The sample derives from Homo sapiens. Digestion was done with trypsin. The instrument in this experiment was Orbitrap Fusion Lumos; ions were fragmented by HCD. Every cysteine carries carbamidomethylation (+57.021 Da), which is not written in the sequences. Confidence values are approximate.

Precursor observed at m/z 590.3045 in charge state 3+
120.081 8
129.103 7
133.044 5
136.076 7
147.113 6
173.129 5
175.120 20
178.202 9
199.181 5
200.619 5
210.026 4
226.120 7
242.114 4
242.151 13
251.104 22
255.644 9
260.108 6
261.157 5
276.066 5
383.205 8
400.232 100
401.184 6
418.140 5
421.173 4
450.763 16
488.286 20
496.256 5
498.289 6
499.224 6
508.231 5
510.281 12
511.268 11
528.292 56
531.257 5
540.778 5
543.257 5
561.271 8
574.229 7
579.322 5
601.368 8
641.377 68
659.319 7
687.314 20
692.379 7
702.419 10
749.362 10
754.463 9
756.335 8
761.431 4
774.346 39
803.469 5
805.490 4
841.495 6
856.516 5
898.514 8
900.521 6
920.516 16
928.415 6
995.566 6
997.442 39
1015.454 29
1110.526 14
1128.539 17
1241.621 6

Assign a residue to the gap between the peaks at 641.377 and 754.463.
The observed gap, 113.086, agrees with the residue mass of leucine or isoleucine (L/I), 113.084.

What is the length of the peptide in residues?
Length: 16 residues.

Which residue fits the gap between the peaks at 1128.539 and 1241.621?
They sit 113.082 apart, and that matches leucine or isoleucine (L/I) (residue mass 113.084).

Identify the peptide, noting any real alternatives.
DYASHLSPGSIIQPQR, near certain, 99%

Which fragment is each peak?
y1 175.120, y3 400.232, y3^2+ 200.619, y4 528.292, y5 641.377, y6 754.463, y7 841.495, y8 898.514, y9 995.566, y9^2+ 498.289, b5 574.229, b6 687.314, b7 774.346, b9 928.415, b10 1015.454, b10^2+ 508.231, b11 1128.539, b12 1241.621, y3-NH3 383.205, y4-H2O 510.281, y4-NH3 511.268, b7-H2O 756.335, b10-H2O 997.442, b10-H2O^2+ 499.224, b11-H2O 1110.526, a2 251.104, a6 659.319, int QP 226.120, int SPG 242.114, int IQ 242.151, Y immonium 136.076

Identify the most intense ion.
m/z 400.232 is y3: the last 3 residues (PQR), charge 1+.

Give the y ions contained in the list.
y1, y3, y4, y5, y6, y7, y8 and y9.

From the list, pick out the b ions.
b5, b6, b7, b9, b10, b11 and b12.

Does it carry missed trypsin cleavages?
Missed cleavages: none.